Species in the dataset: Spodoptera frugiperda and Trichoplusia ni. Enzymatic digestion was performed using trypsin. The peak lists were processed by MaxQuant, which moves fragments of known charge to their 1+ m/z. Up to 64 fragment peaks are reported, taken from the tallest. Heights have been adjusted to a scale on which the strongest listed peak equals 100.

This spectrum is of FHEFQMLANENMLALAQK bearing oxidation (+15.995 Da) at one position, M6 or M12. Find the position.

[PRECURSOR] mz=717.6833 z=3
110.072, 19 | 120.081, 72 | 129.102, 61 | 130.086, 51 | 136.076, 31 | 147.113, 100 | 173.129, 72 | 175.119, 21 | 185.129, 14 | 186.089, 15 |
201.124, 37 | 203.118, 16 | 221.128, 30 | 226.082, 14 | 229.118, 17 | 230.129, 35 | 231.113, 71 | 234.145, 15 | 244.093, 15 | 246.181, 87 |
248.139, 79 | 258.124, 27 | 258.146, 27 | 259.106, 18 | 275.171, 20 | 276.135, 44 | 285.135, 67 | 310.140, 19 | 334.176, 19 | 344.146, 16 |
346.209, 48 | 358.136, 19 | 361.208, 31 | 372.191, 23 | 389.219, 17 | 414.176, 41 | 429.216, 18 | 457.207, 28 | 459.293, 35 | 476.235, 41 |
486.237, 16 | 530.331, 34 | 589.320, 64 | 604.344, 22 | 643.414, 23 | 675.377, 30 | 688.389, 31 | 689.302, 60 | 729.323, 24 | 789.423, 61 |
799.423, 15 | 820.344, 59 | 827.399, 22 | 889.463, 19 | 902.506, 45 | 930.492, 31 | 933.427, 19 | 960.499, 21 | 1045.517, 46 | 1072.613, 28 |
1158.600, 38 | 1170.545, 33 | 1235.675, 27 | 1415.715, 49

Fits M12, not M6: b6 at 820.344 and b7 at 933.427. The modification is assigned to M12: FHEFQMLANENM(+15.99)LALAQK.

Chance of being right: 99%
Explained peaks: [(147.11, "y1"), (120.08, "imm. F"), (285.14, "b2"), (129.10, "y1-18"), (689.30, "b5"), (820.34, "b6"), (130.09, "y1-17"), (346.21, "y3"), (414.18, "b3"), (459.29, "y4"), (530.33, "y5"), (258.15, "y2-17"), (643.41, "y6"), (275.17, "y2"), (933.43, "b7"), (110.07, "imm. H"), (358.14, "internal-NEN")]